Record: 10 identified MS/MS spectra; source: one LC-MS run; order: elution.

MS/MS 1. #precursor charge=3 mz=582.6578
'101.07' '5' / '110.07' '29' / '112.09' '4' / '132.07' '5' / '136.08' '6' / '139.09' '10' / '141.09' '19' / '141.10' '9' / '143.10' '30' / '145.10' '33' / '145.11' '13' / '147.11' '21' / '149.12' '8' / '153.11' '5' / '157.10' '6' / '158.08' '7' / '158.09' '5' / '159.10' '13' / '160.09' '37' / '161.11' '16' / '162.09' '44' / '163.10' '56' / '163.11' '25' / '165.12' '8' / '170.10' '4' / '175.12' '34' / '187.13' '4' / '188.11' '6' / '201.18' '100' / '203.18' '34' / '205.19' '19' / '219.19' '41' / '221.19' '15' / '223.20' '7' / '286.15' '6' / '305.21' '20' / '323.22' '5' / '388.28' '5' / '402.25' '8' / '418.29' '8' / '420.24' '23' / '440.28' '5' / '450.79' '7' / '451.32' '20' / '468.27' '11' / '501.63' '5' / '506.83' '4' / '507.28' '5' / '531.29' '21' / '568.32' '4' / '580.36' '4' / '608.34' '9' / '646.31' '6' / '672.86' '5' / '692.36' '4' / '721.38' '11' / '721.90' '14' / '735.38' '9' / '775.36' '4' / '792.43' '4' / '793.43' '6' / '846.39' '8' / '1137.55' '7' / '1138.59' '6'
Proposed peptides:
1. (+304.21)-YK(+304.21)AEDEVQR [90%]
Elemental formula: C62[13C]14H124N20[15N]2O24; Mass error: -3.1 ppm; Cleavages seen: 7 of 8
Ions assigned: Imm-Q (101.07), Imm-R-NH3 (112.09), Imm-Y (136.08), y1-NH3+ (158.09), y1+ (175.12), y2-NH3+ (286.15), cleaved tag (305.21), y3+ (402.25), a1+ (440.28), b2++ (450.79), b1+ (468.27), y4+ (531.29), b5++ (608.34), y5+ (646.31), b6++ (672.86), y6+ (775.36), y7+ (846.39)

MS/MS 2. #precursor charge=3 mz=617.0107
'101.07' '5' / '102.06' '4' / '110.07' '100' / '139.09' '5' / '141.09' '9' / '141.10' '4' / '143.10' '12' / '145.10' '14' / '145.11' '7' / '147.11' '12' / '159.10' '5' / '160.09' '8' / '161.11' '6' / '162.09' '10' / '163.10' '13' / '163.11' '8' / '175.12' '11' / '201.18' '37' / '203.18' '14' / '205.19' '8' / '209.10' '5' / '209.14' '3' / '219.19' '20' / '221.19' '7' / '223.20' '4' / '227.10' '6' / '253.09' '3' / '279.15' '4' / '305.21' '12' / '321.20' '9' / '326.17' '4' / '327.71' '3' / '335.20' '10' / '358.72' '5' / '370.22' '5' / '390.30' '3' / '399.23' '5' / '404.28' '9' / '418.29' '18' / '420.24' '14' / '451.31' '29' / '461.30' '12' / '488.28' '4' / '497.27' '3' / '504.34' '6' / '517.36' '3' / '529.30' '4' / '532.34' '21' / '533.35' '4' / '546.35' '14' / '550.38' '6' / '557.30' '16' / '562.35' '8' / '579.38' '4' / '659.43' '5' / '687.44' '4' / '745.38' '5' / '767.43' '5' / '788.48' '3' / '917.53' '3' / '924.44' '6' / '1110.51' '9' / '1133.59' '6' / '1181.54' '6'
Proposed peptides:
1. (+304.21)-LQLEETDHQK(+304.21) [99%]
Elemental formula: C66[13C]14H133N21[15N]2O26; Mass error: -5.4 ppm; Cleavages seen: 8 of 9; Species: Homo sapiens
Ions assigned: Imm-Q (101.07), Imm-E (102.06), Imm-H (110.07), cleaved tag (305.21), y3++ (358.72), a1+ (390.30), b1+ (418.29), y1+ (451.31), b2+ (546.35), y2-NH3+ (562.35), y2+ (579.38), b3+ (659.43), b4+ (788.48), b5+ (917.53), b7+ (1133.59)

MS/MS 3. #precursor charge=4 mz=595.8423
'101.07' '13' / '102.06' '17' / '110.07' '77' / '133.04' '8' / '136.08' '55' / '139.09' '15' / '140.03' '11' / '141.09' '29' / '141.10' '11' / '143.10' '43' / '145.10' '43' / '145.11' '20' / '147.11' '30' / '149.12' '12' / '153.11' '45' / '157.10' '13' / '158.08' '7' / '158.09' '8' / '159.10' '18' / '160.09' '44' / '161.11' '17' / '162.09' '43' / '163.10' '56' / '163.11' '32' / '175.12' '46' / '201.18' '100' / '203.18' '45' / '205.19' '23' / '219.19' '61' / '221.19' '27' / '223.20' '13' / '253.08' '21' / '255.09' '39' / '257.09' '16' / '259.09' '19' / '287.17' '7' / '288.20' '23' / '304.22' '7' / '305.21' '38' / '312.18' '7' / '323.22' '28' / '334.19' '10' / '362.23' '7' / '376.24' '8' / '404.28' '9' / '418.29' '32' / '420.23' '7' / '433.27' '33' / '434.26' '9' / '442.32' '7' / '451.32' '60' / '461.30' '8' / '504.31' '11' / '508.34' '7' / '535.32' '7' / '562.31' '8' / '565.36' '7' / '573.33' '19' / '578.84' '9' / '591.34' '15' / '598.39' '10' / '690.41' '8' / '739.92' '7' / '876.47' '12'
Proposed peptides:
1. (+304.21)-QASVADYEETVK(+304.21)K(+304.21) [99%]
Elemental formula: C84[13C]21H174N25[15N]3O33; Mass error: -0.5 ppm; Cleavages seen: 7 of 12; Species: Homo sapiens
Ions assigned: Imm-Q (101.07), Imm-E (102.06), Imm-Y (136.08), cleaved tag (305.21), b1+ (433.27), y2++ (442.32), y1+ (451.32), b2+ (504.31), b3-H2O+ (573.33), b3+ (591.34), y5-NH3++ (598.39), b4+ (690.41), b6+ (876.47)

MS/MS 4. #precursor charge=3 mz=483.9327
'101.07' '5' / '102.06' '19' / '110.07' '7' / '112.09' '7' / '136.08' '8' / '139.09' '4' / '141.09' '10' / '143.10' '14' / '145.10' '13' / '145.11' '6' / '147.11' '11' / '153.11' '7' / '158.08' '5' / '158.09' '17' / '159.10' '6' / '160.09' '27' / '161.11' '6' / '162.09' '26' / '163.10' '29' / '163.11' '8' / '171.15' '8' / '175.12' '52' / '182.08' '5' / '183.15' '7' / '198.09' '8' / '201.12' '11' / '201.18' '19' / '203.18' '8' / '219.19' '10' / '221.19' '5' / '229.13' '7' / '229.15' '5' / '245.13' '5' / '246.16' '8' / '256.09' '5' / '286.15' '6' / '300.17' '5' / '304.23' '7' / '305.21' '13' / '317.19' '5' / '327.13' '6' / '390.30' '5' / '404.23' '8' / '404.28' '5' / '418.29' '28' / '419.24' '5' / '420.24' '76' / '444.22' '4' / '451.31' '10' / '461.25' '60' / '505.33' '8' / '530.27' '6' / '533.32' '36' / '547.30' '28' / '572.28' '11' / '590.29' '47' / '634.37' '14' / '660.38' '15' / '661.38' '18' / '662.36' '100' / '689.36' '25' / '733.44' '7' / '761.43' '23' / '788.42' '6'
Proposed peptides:
1. (+304.21)-DLEVVEGSAAR [99%]
Elemental formula: C54[13C]7H104N17[15N]O22; Mass error: -1.0 ppm; Cleavages seen: 10 of 10; Species: Homo sapiens
Ions assigned: Imm-E (102.06), Imm-R-NH3 (112.09), y1-NH3+ (158.09), y1+ (175.12), y2-NH3+ (229.13), y2+ (246.16), y3-NH3+ (300.17), y3+ (317.19), y4+ (404.23), b1+ (420.24), y5-NH3+ (444.22), y5+ (461.25), a2+ (505.33), b2+ (533.32), y6-H2O+ (572.28), y6+ (590.29), a3+ (634.37), b3+ (662.36), y7+ (689.36), a4+ (733.44), b4+ (761.43), y8+ (788.42)

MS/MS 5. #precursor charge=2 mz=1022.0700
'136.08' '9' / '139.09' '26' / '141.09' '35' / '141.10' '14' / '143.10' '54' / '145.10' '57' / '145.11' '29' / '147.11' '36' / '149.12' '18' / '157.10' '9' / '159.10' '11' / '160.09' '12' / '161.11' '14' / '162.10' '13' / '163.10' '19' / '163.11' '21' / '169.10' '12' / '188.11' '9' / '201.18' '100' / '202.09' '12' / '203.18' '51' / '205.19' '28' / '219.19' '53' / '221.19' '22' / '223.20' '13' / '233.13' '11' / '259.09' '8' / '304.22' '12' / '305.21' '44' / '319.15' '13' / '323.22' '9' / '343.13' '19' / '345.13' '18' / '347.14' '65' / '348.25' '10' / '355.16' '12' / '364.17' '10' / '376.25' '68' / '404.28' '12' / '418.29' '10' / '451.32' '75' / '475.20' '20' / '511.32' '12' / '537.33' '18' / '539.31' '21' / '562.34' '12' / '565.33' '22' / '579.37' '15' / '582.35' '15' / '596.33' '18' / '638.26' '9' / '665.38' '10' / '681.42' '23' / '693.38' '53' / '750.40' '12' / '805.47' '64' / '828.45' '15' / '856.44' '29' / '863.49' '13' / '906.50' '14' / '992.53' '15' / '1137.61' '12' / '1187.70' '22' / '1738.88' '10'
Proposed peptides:
1. (+304.21)-PYQYPALTPEQK(+304.21) [99%]
Elemental formula: C81[13C]14H147N21[15N]2O26; Mass error: -2.1 ppm; Cleavages seen: 7 of 11; Species: Homo sapiens
Ions assigned: Imm-Y (136.08), cleaved tag (305.21), PEQ internal (355.16), y1+ (451.32), a2+ (537.33), y2-NH3+ (562.34), b2+ (565.33), y2+ (579.37), a3+ (665.38), b3+ (693.38), y4+ (805.47), a4+ (828.45), b4+ (856.44), y5+ (906.50), b7+ (1137.61), y8+ (1187.70)
Another precursor seems to contribute: (+304.21)-AYGPGIEPTGNMVK(+304.21), charge 2, m/z 1021.56; its peaks: b2+ (539.31), b3+ (596.33), y3+ (681.42), b5+ (750.40), b7+ (992.53)

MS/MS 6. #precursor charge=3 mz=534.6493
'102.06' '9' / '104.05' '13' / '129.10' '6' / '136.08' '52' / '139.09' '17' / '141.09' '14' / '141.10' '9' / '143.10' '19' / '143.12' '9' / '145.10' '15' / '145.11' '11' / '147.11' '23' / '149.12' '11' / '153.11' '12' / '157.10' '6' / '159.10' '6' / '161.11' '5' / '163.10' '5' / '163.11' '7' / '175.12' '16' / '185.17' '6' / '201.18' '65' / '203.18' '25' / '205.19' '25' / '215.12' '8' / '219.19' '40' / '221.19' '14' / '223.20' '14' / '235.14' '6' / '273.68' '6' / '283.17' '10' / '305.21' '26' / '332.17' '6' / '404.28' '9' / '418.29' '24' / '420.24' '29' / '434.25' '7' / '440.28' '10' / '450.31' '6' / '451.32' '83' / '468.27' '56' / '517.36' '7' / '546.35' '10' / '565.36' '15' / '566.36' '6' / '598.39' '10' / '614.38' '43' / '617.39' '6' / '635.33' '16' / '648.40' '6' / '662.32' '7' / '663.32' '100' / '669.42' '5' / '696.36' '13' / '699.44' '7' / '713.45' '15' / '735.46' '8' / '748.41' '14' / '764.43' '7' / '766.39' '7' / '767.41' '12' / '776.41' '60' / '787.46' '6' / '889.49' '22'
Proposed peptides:
1. (+304.21)-DNELLVYK(+304.21) [99%]
Elemental formula: C59[13C]14H120N16[15N]2O21; Mass error: -1.6 ppm; Cleavages seen: 6 of 7; Species: Homo sapiens
Ions assigned: Imm-E (102.06), Imm-Y (136.08), cleaved tag (305.21), b1+ (420.24), y1+ (451.32), y2+ (614.38), a3+ (635.33), b3+ (663.32), y3+ (713.45), a4+ (748.41), b4+ (776.41), b5+ (889.49)

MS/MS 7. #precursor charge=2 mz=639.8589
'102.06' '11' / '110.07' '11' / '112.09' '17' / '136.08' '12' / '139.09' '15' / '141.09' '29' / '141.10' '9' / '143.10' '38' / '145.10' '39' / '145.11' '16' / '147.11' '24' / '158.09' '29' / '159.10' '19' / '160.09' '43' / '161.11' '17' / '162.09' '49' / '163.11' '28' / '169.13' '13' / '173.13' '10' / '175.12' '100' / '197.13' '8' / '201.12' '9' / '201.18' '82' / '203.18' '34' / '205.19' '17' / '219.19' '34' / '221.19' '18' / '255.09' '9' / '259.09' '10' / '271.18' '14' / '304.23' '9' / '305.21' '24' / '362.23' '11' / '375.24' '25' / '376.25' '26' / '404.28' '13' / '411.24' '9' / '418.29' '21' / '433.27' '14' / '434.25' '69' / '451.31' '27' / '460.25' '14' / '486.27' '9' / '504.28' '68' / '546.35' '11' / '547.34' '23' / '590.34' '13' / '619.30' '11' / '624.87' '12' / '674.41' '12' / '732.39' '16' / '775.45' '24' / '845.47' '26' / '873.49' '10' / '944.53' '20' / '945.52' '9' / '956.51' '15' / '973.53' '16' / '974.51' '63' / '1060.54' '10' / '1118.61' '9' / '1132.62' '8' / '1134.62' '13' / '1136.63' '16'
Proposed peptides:
1. (+304.21)-EILDESLR [99%]
Elemental formula: C48[13C]7H95N14[15N]O19; Mass error: -7.9 ppm; Cleavages seen: 6 of 7; Species: Homo sapiens
Ions assigned: Imm-E (102.06), Imm-R-NH3 (112.09), y1-NH3+ (158.09), y1+ (175.12), y2-NH3+ (271.18), y3+ (375.24), b1+ (434.25), y4-H2O+ (486.27), y4+ (504.28), b2+ (547.34), y5+ (619.30), y6+ (732.39), b4+ (775.45), y7+ (845.47)

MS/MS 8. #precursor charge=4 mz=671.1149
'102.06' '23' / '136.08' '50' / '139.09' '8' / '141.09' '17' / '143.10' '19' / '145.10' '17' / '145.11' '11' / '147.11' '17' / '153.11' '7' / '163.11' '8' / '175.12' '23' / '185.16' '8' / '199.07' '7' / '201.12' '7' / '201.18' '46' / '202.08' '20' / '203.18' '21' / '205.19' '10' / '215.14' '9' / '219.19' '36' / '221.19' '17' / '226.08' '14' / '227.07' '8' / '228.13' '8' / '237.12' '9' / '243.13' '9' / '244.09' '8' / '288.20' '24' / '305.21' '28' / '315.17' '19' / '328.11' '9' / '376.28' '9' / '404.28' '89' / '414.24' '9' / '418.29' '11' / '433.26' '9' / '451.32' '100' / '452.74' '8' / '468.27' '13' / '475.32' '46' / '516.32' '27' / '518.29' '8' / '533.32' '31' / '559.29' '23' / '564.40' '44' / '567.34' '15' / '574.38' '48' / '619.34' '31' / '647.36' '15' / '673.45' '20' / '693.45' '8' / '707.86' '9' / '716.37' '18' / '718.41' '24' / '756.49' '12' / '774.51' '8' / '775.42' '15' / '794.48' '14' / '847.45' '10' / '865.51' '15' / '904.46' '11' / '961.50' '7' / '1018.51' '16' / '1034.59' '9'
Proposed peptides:
1. (+304.21)-VENQENVSNLVIEDTELK(+304.21) [99%]
Elemental formula: C101[13C]14H193N29[15N]2O41; Mass error: -2.8 ppm; Cleavages seen: 10 of 17; Species: Homo sapiens
Ions assigned: Imm-E (102.06), cleaved tag (305.21), SNL internal (315.17), a1+ (376.28), b1+ (404.28), VSNL internal (414.24), y1+ (451.32), b2+ (533.32), y2+ (564.40), b3+ (647.36), y3+ (693.45), b4+ (775.42), y4+ (794.48), b5+ (904.46), b6+ (1018.51)
Another precursor seems to contribute: (+304.21)-VAVVTYNNEVTTEIR, charge 3, m/z 671.37; its peaks: y1+ (175.12), y2+ (288.20), b2+ (475.32), y4+ (518.29), b3+ (574.38), y5+ (619.34), b4+ (673.45), y6+ (718.41), y7+ (847.45), y8+ (961.50)

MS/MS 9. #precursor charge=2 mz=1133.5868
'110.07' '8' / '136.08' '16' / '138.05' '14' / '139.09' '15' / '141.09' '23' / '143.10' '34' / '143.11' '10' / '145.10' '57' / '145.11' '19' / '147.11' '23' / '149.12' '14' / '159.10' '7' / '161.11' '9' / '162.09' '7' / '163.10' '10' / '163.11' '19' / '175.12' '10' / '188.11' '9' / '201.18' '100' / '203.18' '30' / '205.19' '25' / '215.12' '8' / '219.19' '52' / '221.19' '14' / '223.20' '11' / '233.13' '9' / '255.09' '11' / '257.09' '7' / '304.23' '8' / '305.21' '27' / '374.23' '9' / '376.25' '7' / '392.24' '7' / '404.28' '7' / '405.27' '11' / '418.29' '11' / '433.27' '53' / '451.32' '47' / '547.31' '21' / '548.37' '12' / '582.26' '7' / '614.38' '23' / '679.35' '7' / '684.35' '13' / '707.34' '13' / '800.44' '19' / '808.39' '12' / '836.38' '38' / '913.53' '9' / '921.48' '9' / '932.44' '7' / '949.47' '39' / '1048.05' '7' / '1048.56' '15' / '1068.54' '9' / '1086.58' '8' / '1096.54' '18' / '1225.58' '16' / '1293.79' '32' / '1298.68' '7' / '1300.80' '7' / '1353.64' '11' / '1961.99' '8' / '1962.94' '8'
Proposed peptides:
1. (+304.21)-QNC(+57.02)ELFEQLGEYK(+304.21) [99%]
Elemental formula: C86[13C]14H156N24[15N]2O31S; Mass error: +1.3 ppm; Cleavages seen: 11 of 12; Species: Homo sapiens
Ions assigned: Imm-Y (136.08), a1+ (405.27), b1+ (433.27), y1+ (451.32), b2+ (547.31), y2+ (614.38), a3+ (679.35), b3+ (707.34), y4+ (800.44), a4+ (808.39), b4+ (836.38), y5+ (913.53), b5-NH3+ (932.44), b5+ (949.47), a6+ (1068.54), b6+ (1096.54), b7+ (1225.58), b8+ (1353.64)

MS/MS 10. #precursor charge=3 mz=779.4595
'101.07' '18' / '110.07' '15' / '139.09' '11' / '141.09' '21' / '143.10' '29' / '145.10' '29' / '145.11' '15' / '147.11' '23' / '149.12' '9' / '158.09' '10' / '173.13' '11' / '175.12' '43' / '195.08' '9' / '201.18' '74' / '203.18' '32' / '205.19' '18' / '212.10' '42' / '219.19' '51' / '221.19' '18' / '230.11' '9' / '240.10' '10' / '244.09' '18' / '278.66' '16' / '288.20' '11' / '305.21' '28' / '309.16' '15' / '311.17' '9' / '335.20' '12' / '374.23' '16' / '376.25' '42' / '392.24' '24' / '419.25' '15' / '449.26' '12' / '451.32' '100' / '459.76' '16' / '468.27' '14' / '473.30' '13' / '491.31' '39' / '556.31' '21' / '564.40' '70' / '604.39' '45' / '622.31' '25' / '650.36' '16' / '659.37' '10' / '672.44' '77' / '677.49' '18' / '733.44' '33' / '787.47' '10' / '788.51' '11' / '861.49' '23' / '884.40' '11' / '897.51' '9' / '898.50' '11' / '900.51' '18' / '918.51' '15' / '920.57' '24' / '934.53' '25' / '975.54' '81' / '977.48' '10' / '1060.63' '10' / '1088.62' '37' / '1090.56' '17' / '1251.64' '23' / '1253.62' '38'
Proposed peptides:
1. (+304.21)-SVIEQGGIQTVDQLIK(+304.21) [99%]
Elemental formula: C89[13C]14H178N26[15N]2O32; Mass error: -0.2 ppm; Cleavages seen: 12 of 15; Species: Homo sapiens
Ions assigned: Imm-Q (101.07), cleaved tag (305.21), b1+ (392.24), y1+ (451.32), b2-H2O+ (473.30), b2+ (491.31), y2+ (564.40), b3+ (604.39), y3+ (677.49), b4+ (733.44), y4-NH3+ (788.51), b5+ (861.49), b6-H2O+ (900.51), b6+ (918.51), y5+ (920.57), b7+ (975.54), a8+ (1060.63), b8+ (1088.62)

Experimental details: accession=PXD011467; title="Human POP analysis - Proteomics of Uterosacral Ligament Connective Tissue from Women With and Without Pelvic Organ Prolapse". In terms of species, the sample is from Homo sapiens. The study looks for proteins that differ in uterosacral ligament connective tissue between women with pelvic organ prolapse and control women. Tissue from four prolapse patients and four controls was labelled with iTRAQ, and the labelled samples were pooled and analysed together; candidates were checked by western blot. The sample: material: uterosacral ligament connective tissue. Digestion of the proteins employed trypsin. MS instrument: Q Exactive.